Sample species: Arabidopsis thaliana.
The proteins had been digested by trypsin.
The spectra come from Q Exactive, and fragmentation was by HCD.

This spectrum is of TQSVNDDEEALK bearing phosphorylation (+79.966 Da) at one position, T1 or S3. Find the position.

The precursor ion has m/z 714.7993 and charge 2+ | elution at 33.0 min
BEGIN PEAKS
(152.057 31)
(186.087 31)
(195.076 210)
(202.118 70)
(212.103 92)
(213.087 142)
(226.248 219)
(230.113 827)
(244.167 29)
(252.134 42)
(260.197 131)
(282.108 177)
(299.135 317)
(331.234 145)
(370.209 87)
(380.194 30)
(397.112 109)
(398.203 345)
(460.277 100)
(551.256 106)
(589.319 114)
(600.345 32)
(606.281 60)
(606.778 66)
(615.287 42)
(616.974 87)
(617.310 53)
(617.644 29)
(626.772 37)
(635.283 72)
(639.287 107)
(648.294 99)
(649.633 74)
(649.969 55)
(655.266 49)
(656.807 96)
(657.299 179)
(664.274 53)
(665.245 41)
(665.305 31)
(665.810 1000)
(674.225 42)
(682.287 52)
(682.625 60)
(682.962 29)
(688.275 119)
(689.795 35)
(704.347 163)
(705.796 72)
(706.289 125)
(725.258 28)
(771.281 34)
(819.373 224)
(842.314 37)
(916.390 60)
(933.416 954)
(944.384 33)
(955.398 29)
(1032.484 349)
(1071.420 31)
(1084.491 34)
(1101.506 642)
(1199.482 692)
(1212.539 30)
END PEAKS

Assigned site S3: TQS[Phospho]VNDDEEALK. It is S3, and not T1, that fits b2 at 230.113, y11^2 at 664.274 and y10 at 1199.482.

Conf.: 99%
Annotated peaks: [(665.810, "precursor-H3PO4^2"), (933.416, "y8"), (230.113, "b2"), (1199.482, "y10"), (1101.506, "y10-H3PO4"), (1032.484, "y9"), (398.203, "b4-H3PO4"), (299.135, "b3-H3PO4"), (819.373, "y7"), (704.347, "y6"), (331.234, "y3"), (213.087, "b2-NH3"), (260.197, "y2"), (706.289, "precursor-NH3^2"), (589.319, "y5"), (397.112, "b3"), (551.256, "y10-H3PO4^2"), (460.277, "y4"), (212.103, "b2-H2O"), (705.796, "precursor-H2O^2"), (202.118, "a2"), (916.390, "y8-NH3"), (664.274, "y11^2"), (655.266, "y11-H2O^2"), (615.287, "y11-H3PO4^2"), (1071.420, "b10-H3PO4")]